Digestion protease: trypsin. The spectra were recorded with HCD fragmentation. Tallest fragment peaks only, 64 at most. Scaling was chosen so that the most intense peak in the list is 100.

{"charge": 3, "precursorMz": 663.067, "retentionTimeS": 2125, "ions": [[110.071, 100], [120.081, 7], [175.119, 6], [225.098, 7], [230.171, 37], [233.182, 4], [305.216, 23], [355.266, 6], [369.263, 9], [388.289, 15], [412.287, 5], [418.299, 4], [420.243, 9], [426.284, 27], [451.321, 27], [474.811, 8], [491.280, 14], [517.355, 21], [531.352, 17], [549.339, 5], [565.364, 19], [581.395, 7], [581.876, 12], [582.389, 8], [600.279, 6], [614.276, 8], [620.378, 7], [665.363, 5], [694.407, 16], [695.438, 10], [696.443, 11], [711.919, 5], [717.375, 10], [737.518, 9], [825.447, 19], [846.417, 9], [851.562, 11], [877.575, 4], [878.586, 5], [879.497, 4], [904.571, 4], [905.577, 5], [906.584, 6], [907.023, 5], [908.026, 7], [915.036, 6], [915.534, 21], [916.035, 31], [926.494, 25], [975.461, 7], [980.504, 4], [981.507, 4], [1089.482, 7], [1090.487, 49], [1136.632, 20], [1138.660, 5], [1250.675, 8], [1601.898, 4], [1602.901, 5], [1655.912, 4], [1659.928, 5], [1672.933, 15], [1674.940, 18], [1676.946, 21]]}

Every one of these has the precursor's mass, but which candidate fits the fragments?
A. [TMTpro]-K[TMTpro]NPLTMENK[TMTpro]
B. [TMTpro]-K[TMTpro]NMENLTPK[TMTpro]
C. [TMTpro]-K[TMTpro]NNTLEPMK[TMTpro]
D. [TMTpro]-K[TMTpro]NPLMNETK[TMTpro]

[TMTpro]-K[TMTpro]NPLTMENK[TMTpro] (A).

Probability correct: 0.99
Peak identities: 305.216 tag ion; 369.263 b1++; 426.284 b2++; 451.321 y1; 474.811 b3++; 531.352 b4++; 565.364 y2; 581.876 b5++; 694.407 y3; 711.919 b7++; 737.518 b1; 825.447 y4; 851.562 b2; 926.494 y5; 1136.632 y7; 1250.675 y8